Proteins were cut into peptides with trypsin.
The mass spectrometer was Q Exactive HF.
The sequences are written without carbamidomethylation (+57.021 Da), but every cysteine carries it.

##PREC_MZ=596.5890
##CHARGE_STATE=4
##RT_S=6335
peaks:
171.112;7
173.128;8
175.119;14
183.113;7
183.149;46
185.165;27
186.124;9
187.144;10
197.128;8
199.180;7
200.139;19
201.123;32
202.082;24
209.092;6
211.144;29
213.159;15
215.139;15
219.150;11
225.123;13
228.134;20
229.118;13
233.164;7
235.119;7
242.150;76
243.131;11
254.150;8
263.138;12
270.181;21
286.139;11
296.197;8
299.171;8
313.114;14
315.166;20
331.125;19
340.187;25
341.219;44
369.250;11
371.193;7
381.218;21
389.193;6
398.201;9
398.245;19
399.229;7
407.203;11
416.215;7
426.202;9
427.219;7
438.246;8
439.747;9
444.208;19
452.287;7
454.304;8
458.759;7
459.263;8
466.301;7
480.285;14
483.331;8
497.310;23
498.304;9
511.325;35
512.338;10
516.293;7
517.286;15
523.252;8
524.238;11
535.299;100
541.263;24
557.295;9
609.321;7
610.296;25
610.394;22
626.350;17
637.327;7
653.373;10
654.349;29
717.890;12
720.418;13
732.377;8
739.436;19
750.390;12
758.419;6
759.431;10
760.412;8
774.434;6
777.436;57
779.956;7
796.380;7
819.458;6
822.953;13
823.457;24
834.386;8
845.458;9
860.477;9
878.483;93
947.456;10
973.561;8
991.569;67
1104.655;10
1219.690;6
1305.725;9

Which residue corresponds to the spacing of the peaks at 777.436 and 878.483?
For a gap of 101.047, the match is threonine (T), with residue mass 101.048.

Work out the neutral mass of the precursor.
2382.327 Da, from (m/z − 1.00728) × 4.

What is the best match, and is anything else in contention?
IQVIGVEPLESNILTGGKPGPHK
ID confidence: confident, 99%
Next best: none found

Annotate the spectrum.
ion	m/z
internal-IG	171.11
internal-PL-CO	183.15
internal-VI-CO	185.17
internal-GK	186.12
internal-LT-CO	187.14
internal-LT-H2O	197.13
internal-QV-CO	200.14
internal-VE-CO	201.12
internal-SN	202.08
internal-PL	211.14
internal-VI	213.16
internal-LT	215.14
b2-NH3	225.12
internal-QV	228.13
internal-VE	229.12
internal-PH	235.12
b2	242.15
internal-VIG	270.18
internal-GVE	286.14
internal-ESN-H2O	313.11
internal-SNI	315.17
internal-ESN	331.13
internal-EPL	340.19
b3	341.22
internal-VIGV	369.25
internal-PGPH	389.19
internal-PLES	427.22
y4	438.25
y9++	439.75
internal-LESN	444.21
b4	454.30
a5	483.33
b5	511.33
y5	535.30
internal-PLESN	541.26
b6	610.39
y13++	653.37
internal-PLESNI	654.35
y14++	717.89
y7	720.42
b7	739.44
y8-NH3	760.41
y15++	774.43
y8	777.44
b8-NH3	819.46
y16++	822.95
y16++ 13C	823.46
y9-H2O	860.48
y9	878.48
b19++	973.56
y10	991.57
y11	1104.66
y13	1305.73